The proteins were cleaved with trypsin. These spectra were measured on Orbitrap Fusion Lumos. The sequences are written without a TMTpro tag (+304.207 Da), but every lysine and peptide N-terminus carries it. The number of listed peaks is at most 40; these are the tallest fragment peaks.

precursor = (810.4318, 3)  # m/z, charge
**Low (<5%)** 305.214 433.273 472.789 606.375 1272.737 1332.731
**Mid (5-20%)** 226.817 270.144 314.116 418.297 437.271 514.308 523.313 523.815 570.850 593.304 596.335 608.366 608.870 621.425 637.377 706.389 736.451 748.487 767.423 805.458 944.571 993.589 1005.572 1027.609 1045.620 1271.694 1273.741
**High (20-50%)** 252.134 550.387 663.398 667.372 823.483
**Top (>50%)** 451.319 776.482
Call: QYAPM[Oxidation]SVAQQSLVLFAAER
P(correct): 0.90
Theoretical neutral mass: 2428.2745 Da; Precursor error: -0.4 ppm; Explained intensity: 14%; Bond coverage: 8 of 18; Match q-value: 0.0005; Measured neutral mass: 2428.274 Da; Order not shown by the fragments: P4-V7, A8-Q10, S11-L12, F15-R19
Fragment ions: {"305.214": "whole tag", "433.273": "b1", "593.304": "y5", "596.335": "b2", "667.372": "b3", "706.389": "y6", "805.458": "y7", "1005.572": "y9", "1332.731": "y12"}
Likely co-fragmented peptide: ITSGLPATLGGYGISDAVK (3+, m/z 810.14): y1 451.319, y2 550.387, b3 606.375, y3 621.425, b4 663.398, y4 736.451, b5 776.482, y5 823.483, b7 944.571, y7 993.589, b8 1045.620